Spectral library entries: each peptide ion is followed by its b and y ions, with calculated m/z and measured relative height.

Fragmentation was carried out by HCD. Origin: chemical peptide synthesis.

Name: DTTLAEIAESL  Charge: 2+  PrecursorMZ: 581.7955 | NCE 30
pic 132.102 / 46 [y1];
pic 217.082 / 22 [b2];
pic 219.134 / 100 [y2];
pic 318.130 / 14 [b3];
pic 348.177 / 9 [y3];
pic 431.214 / 13 [b4];
pic 502.251 / 23 [b5];
pic 631.293 / 17 [b6];
pic 744.377 / 11 [b7];
pic 815.415 / 8 [b8]

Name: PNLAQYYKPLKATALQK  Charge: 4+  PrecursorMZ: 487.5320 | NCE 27
pic 147.113 / 45 [y1];
pic 212.103 / 81 [b2];
pic 275.171 / 24 [y2];
pic 280.674 / 16 [y5 2+];
pic 316.192 / 21 [y6 2+];
pic 325.187 / 47 [b3];
pic 380.240 / 14 [y7 2+];
pic 388.255 / 23 [y3];
pic 396.224 / 34 [b4];
pic 459.293 / 54 [y4];
pic 463.263 / 39 [b12 3+];
pic 475.282 / 13 [y12 3+];
pic 485.308 / 82 [y9 2+];
pic 496.945 / 11 [b13 3+];
pic 520.624 / 10 [b14 3+];
pic 524.283 / 53 [b5];
pic 541.647 / 50 [y14 3+];
pic 549.356 / 25 [y10 2+];
pic 558.319 / 15 [b15 3+];
pic 560.340 / 74 [y5];
pic 579.342 / 79 [y15 3+];
pic 594.824 / 14 [b10 2+];
pic 601.005 / 14 [b16 3+];
pic 617.356 / 90 [y16 3+];
pic 630.887 / 41 [y11 2+];
pic 631.377 / 100 [y6];
pic 658.872 / 34 [b11 2+];
pic 687.346 / 29 [b6];
pic 694.390 / 13 [b12 2+];
pic 712.419 / 64 [y12 2+];
pic 776.448 / 32 [y13 2+];
pic 811.967 / 59 [y14 2+];
pic 850.409 / 15 [b7];
pic 969.609 / 18 [y9]

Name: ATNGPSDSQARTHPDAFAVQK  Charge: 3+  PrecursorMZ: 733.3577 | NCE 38
pic 147.113 / 100 [y1];
pic 173.092 / 54 [b2];
pic 275.171 / 63 [y2];
pic 374.240 / 51 [y3];
pic 445.277 / 23 [y4];
pic 663.382 / 20 [y6];
pic 768.345 / 24 [b15 2+];
pic 778.402 / 22 [y14 2+];
pic 778.409 / 22 [y7];
pic 875.462 / 68 [y8];
pic 879.432 / 43 [y16 2+];
pic 927.958 / 20 [y17 2+];
pic 956.469 / 22 [y18 2+]

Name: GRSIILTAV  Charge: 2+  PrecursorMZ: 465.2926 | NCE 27
pic 118.086 / 44 [y1];
pic 189.123 / 72 [y2];
pic 214.130 / 1 [b2];
pic 264.169 / 2 [b5 2+];
pic 290.171 / 15 [y3];
pic 320.711 / 5 [b6 2+];
pic 371.235 / 14 [b7 2+];
pic 403.255 / 3 [y4];
pic 406.753 / 6 [b8 2+];
pic 414.246 / 6 [b4];
pic 527.330 / 41 [b5];
pic 640.414 / 76 [b6];
pic 741.462 / 100 [b7];
pic 812.499 / 90 [b8]

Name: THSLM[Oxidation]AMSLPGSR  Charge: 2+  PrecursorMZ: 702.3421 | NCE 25
pic 175.119 / 7 [y1];
pic 239.114 / 100 [b2];
pic 326.146 / 21 [b3];
pic 416.225 / 42 [y4];
pic 439.230 / 18 [b4];
pic 586.265 / 11 [b5];
pic 616.341 / 13 [y6];
pic 651.818 / 31 [y12 2+];
pic 657.302 / 12 [b6];
pic 747.382 / 10 [y7];
pic 818.419 / 26 [y8];
pic 965.454 / 12 [y9];
pic 988.459 / 31 [b9];
pic 1078.538 / 22 [y10];
pic 1165.570 / 92 [y11]

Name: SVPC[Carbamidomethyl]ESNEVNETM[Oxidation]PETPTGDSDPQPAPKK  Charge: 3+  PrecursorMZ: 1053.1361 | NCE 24
pic 147.113 / 4 [y1];
pic 187.108 / 50 [b2];
pic 284.160 / 5 [b3];
pic 372.261 / 15 [y3];
pic 383.235 / 53 [y7 2+];
pic 484.264 / 11 [y9 2+];
pic 540.350 / 26 [y5];
pic 570.288 / 5 [y11 2+];
pic 573.234 / 13 [b5];
pic 669.338 / 40 [y13 2+];
pic 719.862 / 25 [y14 2+];
pic 765.462 / 79 [y7];
pic 832.910 / 100 [y16 2+];
pic 903.351 / 6 [b8];
pic 906.428 / 13 [y17 2+];
pic 956.951 / 14 [y18 2+];
pic 967.521 / 11 [y9];
pic 1002.420 / 4 [b9];
pic 1021.473 / 9 [y19 2+];
pic 1078.494 / 22 [y20 2+];
pic 1128.028 / 11 [y21 2+];
pic 1139.569 / 6 [y11];
pic 1192.550 / 6 [y22 2+];
pic 1249.571 / 6 [y23 2+];
pic 1293.087 / 11 [y24 2+];
pic 1337.670 / 36 [y13];
pic 1357.609 / 9 [y25 2+];
pic 1486.150 / 23 [y27 2+];
pic 1493.588 / 5 [b13];
pic 1664.813 / 11 [y16]

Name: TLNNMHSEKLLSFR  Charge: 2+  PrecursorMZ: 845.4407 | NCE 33
pic 175.119 / 33 [y1];
pic 215.139 / 31 [b2];
pic 322.187 / 13 [y2];
pic 329.182 / 16 [b3];
pic 409.219 / 41 [y3];
pic 443.225 / 27 [b4];
pic 522.303 / 31 [y4];
pic 558.812 / 30 [y9 2+];
pic 574.265 / 15 [b5];
pic 624.332 / 11 [y10 2+];
pic 635.388 / 29 [y5];
pic 681.353 / 18 [y11 2+];
pic 711.324 / 15 [b6];
pic 738.375 / 49 [y12 2+];
pic 763.482 / 30 [y6];
pic 794.917 / 10 [y13 2+];
pic 798.356 / 7 [b7];
pic 892.525 / 26 [y7];
pic 927.399 / 7 [b8];
pic 979.557 / 100 [y8];
pic 1055.494 / 5 [b9];
pic 1116.616 / 83 [y9];
pic 1168.578 / 2 [b10];
pic 1247.656 / 20 [y10];
pic 1281.662 / 3 [b11];
pic 1361.699 / 11 [y11];
pic 1475.742 / 11 [y12]

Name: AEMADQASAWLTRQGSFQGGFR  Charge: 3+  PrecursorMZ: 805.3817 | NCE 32
pic 175.119 / 12 [y1];
pic 201.087 / 93 [b2];
pic 322.187 / 1 [y2];
pic 332.127 / 27 [b3];
pic 379.209 / 1 [y3];
pic 403.165 / 6 [b4];
pic 436.230 / 6 [y4];
pic 518.192 / 4 [b5];
pic 564.289 / 4 [y5];
pic 570.289 / 6 [y10 2+];
pic 620.813 / 16 [y11 2+];
pic 646.250 / 2 [b6];
pic 677.355 / 20 [y12 2+];
pic 711.357 / 5 [y6];
pic 717.287 / 2 [b7];
pic 770.394 / 29 [y13 2+];
pic 798.389 / 3 [y7];
pic 805.913 / 34 [y14 2+];
pic 849.429 / 95 [y15 2+];
pic 855.411 / 11 [y8];
pic 884.948 / 95 [y16 2+];
pic 948.977 / 97 [y17 2+];
pic 983.469 / 10 [y9];
pic 989.957 / 1 [b18 2+];
pic 1006.490 / 100 [y18 2+];
pic 1042.009 / 94 [y19 2+];
pic 1046.979 / 1 [b20 2+];
pic 1107.529 / 52 [y20 2+];
pic 1172.050 / 1 [y21 2+];
pic 1240.618 / 1 [y11]

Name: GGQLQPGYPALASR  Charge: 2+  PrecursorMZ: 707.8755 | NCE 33
pic 115.050 / 4 [b2];
pic 175.119 / 2 [y1];
pic 243.109 / 38 [b3];
pic 262.151 / 2 [y2];
pic 333.188 / 2 [y3];
pic 356.193 / 14 [b4];
pic 446.272 / 1 [y4];
pic 466.253 / 4 [y9 2+];
pic 484.251 / 4 [b5];
pic 517.309 / 1 [y5];
pic 581.304 / 1 [b6];
pic 614.362 / 15 [y6];
pic 638.326 / 1 [b7];
pic 777.425 / 2 [y7];
pic 801.389 / 1 [b8];
pic 834.447 / 4 [y8];
pic 931.500 / 100 [y9];
pic 1059.558 / 9 [y10];
pic 1172.642 / 2 [y11]

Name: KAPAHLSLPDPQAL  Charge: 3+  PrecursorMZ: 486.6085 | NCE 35
pic 132.102 / 42 [y1];
pic 200.139 / 8 [b2];
pic 203.139 / 38 [y2];
pic 253.148 / 2 [b5 2+];
pic 309.690 / 2 [b6 2+];
pic 353.206 / 10 [b7 2+];
pic 368.229 / 1 [b4];
pic 409.748 / 22 [b8 2+];
pic 428.250 / 3 [y4];
pic 458.274 / 4 [b9 2+];
pic 505.288 / 8 [b5];
pic 515.788 / 100 [b10 2+];
pic 564.314 / 7 [b11 2+];
pic 618.372 / 6 [b6];
pic 628.343 / 5 [b12 2+];
pic 663.862 / 1 [b13 2+];
pic 705.404 / 7 [b7];
pic 818.488 / 24 [b8];
pic 840.446 / 1 [y8];
pic 915.541 / 1 [b9];
pic 1030.568 / 19 [b10];
pic 1127.621 / 2 [b11]

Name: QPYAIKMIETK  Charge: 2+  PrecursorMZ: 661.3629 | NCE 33
pic 147.113 / 42 [y1];
pic 226.119 / 4 [b2];
pic 248.160 / 100 [y2];
pic 377.203 / 20 [y3];
pic 389.182 / 4 [b3];
pic 431.757 / 3 [y7 2+];
pic 467.276 / 9 [y8 2+];
pic 490.287 / 15 [y4];
pic 537.786 / 1 [b9 2+];
pic 548.807 / 18 [y9 2+];
pic 573.303 / 3 [b5];
pic 588.310 / 8 [b10 2+];
pic 597.334 / 11 [y10 2+];
pic 621.328 / 28 [y5];
pic 749.423 / 55 [y6];
pic 862.507 / 23 [y7];
pic 933.544 / 16 [y8];
pic 1074.565 / 2 [b9];
pic 1096.607 / 29 [y9];
pic 1175.613 / 3 [b10]